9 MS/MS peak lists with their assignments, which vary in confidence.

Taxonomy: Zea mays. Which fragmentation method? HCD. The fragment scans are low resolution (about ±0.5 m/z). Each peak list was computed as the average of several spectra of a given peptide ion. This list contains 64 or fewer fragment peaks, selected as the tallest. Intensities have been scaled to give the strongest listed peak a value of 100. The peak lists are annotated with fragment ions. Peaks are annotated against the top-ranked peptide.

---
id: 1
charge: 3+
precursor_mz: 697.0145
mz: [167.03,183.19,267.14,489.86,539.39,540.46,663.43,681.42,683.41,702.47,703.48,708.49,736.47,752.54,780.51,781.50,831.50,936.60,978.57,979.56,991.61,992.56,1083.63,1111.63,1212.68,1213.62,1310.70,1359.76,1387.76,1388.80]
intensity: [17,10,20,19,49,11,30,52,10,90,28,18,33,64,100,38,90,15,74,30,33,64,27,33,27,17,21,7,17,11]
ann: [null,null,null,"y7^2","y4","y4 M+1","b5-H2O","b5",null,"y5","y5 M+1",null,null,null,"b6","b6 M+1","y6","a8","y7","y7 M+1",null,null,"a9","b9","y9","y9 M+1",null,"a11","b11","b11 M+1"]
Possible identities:
1) YRYPTVPSFFEYIHNR	90%
Bonds covered: 7 of 15

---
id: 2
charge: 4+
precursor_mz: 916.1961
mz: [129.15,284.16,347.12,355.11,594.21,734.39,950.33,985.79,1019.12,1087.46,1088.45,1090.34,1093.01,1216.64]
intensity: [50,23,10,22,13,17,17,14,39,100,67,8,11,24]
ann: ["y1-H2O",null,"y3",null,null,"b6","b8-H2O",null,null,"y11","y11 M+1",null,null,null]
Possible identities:
1) VWAETFYAMAENN[+0.9840]VM[+15.9949]FEGILLKPSMVTPGAEAK	20%
2) VWAETFYAMAEN[+0.9840]NVM[+15.9949]FEGILLKPSMVTPGAEAK	20%
3) VWAETFYAM[+15.9949]AENN[+0.9840]VMFEGILLKPSMVTPGAEAK	15%
Positional isomers that this scan does not fully resolve.

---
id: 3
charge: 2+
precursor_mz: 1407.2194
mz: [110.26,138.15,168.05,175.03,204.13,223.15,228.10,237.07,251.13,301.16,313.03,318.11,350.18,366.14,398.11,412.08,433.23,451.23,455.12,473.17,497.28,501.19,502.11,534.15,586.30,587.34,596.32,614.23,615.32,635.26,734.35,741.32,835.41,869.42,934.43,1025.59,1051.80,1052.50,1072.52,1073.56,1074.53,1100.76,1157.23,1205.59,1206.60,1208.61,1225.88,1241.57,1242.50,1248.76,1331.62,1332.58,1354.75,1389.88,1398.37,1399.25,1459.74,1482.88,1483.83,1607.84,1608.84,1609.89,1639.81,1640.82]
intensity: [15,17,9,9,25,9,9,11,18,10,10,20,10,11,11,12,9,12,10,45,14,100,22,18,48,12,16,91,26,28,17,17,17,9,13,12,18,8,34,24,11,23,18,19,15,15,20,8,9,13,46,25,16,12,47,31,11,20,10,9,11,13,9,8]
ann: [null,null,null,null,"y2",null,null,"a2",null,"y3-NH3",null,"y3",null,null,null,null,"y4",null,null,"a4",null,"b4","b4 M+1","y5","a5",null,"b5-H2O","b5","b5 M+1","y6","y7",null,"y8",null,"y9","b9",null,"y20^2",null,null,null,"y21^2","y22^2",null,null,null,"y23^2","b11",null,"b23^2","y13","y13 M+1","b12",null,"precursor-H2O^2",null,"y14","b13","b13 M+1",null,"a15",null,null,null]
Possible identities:
1) YTVHLPTNVSEIKPGQDVTVTTDNGK	99%
Bonds covered: 16 of 25

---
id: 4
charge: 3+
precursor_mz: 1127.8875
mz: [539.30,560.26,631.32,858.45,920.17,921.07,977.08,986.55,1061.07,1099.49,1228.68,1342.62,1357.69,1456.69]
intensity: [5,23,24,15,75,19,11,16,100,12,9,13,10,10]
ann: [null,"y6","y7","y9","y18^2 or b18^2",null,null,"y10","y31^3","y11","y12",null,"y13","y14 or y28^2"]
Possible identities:
1) VTPGDALSM[+15.9949]N[+0.9840]RPSEAPPTSVEELQNLAGGADIK	90%
Bonds covered: 8 of 32

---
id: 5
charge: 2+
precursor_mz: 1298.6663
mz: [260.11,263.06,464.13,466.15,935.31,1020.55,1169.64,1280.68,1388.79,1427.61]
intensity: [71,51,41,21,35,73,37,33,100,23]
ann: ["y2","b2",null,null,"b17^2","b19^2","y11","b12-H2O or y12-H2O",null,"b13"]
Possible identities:
1) VYGQTATTDHHSELTDIGIIPSLK	60%

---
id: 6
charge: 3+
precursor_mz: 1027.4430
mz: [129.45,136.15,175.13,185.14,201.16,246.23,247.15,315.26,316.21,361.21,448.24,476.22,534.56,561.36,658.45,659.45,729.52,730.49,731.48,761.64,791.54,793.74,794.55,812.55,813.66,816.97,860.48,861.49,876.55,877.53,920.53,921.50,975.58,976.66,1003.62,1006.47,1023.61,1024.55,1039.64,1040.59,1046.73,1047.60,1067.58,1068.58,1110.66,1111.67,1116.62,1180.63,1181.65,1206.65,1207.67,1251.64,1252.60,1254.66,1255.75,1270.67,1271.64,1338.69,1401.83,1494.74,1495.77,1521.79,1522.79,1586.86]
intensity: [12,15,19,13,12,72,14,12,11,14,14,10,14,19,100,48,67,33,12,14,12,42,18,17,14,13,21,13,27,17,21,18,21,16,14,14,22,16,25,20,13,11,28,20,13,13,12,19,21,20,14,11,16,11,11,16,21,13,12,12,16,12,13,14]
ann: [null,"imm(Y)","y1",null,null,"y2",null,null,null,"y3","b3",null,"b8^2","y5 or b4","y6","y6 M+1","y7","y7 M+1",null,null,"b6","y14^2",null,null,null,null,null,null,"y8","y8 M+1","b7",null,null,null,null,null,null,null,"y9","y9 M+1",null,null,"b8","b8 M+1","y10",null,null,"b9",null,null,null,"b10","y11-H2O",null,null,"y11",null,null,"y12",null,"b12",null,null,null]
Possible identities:
1) YM[+15.9949]HLTEEFLAEN[+0.9840]PSMC[+57.0215]AYM[+15.9949]APSLDAR	75%
2) YM[+15.9949]HLTEEFLAEN[+0.9840]PSM[+15.9949]C[+57.0215]AYMAPSLDAR	20%
Positional isomers that this scan does not fully resolve.

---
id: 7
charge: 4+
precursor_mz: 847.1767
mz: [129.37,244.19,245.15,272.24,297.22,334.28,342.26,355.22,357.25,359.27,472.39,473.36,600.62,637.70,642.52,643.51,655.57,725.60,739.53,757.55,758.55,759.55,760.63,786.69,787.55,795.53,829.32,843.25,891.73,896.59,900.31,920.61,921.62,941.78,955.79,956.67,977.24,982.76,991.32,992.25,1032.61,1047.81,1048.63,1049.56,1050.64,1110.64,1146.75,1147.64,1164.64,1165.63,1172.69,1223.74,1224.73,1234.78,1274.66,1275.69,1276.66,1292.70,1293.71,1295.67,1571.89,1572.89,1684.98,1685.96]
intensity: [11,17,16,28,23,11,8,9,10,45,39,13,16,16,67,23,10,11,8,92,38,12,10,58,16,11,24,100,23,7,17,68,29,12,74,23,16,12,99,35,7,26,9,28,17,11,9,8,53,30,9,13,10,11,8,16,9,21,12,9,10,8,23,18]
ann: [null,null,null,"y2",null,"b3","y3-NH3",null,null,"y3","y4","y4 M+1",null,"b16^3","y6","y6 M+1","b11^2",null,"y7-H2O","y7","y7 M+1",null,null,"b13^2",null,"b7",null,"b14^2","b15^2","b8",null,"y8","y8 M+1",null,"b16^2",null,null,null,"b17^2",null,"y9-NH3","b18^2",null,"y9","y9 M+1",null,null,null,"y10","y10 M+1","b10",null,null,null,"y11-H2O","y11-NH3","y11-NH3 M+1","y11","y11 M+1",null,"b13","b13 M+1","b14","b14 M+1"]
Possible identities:
1) YGIQPHVTIYHFDLPQALQDEYN[+0.9840]GLLSPR	99%
Bonds covered: 19 of 28

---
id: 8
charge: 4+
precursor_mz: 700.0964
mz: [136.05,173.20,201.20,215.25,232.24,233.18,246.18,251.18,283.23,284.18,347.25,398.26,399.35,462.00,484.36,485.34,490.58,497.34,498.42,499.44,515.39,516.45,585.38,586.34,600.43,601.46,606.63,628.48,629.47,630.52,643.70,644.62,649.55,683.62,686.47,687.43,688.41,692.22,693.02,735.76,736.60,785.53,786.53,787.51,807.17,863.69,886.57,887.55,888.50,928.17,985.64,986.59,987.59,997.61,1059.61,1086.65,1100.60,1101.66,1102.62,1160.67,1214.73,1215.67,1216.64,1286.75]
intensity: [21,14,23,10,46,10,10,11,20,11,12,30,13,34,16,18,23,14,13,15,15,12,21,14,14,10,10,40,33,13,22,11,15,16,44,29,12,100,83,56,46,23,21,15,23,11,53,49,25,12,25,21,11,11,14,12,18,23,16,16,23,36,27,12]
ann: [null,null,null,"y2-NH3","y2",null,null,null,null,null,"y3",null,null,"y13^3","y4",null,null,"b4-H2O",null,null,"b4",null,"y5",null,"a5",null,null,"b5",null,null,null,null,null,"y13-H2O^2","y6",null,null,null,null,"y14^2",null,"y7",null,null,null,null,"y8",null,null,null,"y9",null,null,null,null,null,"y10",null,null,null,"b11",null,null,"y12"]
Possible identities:
1) YTIHLPTSTAELSPGQ[+0.9840]DVTVTTHDGR	99%
Bonds covered: 15 of 25

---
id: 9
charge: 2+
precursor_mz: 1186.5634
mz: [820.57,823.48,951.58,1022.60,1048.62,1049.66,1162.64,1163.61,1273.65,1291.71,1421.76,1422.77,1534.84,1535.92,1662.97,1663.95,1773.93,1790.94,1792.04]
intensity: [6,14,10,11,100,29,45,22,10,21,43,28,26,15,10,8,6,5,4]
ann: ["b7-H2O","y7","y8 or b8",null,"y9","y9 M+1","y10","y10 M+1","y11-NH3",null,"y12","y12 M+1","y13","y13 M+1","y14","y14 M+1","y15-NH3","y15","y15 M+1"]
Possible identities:
1) YVATM[+15.9949]QQLMQNPQFVAMAER	90%
Bonds covered: 7 of 19